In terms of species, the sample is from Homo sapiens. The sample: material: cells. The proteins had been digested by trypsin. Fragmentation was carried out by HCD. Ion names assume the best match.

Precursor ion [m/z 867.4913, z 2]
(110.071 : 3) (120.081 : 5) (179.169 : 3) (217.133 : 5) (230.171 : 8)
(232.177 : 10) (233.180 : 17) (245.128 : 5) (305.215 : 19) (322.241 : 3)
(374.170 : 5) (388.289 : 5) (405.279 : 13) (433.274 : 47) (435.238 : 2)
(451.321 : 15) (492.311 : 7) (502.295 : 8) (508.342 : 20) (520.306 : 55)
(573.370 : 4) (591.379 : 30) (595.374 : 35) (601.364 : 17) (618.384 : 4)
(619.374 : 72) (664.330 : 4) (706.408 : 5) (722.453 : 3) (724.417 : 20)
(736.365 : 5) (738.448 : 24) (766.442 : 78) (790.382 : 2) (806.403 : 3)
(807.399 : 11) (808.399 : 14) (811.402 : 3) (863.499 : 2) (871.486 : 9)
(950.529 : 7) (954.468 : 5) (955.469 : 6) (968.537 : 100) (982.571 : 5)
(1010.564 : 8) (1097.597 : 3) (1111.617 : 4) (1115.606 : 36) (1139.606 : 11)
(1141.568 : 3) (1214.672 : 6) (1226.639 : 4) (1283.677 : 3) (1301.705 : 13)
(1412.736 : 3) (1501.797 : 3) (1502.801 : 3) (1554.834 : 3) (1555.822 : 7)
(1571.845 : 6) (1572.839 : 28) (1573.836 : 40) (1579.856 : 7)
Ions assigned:
- 968.54: y6
- 766.44: b4
- 619.37: b3
- 520.31: b2
- 433.27: b1
- 1115.61: y7
- 595.37: y3
- 591.38: a3
- 738.45: a4
- 724.42: y4
- 508.34: y2
- 305.22: whole tag
- 601.36: b3-H2O
- 451.32: y1
- 1301.71: y9
- 405.28: a1
- 1139.61: b7
- 871.49: y5
- 1010.56: b6
- 502.30: b2-H2O
- 492.31: a2
- 950.53: y6-H2O
- 1214.67: y8
- 245.13: FP internal
- 120.08: imm(F)
- 982.57: a6
- 374.17: PFE internal
- 217.13: FP-CO internal
- 706.41: y4-H2O
- 1226.64: b8
- 1111.62: a7
- 1097.60: y7-H2O
- 863.50: b5
Rank 1: (tmtpro)-QSVFPFESGK(tmtpro) - 99%
Matched intensity: 76% | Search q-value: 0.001 | Protein: Galectin-3 (LGALS3, P17931) | Organism: Homo sapiens | Observed mass: 1732.968 Da | Residues the ladder does not order: none